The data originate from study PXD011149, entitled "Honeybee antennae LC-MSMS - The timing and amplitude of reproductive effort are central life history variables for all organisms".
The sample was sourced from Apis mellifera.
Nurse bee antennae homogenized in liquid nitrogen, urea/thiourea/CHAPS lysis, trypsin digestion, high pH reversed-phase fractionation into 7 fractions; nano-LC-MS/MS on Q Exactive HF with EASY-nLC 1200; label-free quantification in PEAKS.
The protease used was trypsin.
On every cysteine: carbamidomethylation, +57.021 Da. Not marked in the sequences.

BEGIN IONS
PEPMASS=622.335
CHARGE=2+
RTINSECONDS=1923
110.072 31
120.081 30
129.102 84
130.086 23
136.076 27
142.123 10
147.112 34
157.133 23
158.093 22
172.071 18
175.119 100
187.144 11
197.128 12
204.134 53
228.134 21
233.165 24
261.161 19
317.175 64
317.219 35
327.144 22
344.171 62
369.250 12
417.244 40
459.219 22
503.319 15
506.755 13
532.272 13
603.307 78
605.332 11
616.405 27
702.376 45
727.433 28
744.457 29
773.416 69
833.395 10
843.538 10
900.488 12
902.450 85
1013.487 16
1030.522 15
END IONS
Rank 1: NGNDVQISVIGK
Match probability: 0.99
Mods: none | Molecular formula: C52H90N16O19 | Calculated monoisotopic mass: 1242.6568 Da | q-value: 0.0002 | Protein match: Apolipophorins (LOC408961, A0A7M7SQ18) | Residues the ladder does not order: N1-G2, N3-D4, S8-V9
Peak labels: y1 147.11 | y2 204.13 | y3 317.22 | y5 503.32 | y6 616.41 | y7 744.46 | y8 843.54 | b2 172.07 | y1-H2O 129.10 | y1-NH3 130.09 | y7-NH3 727.43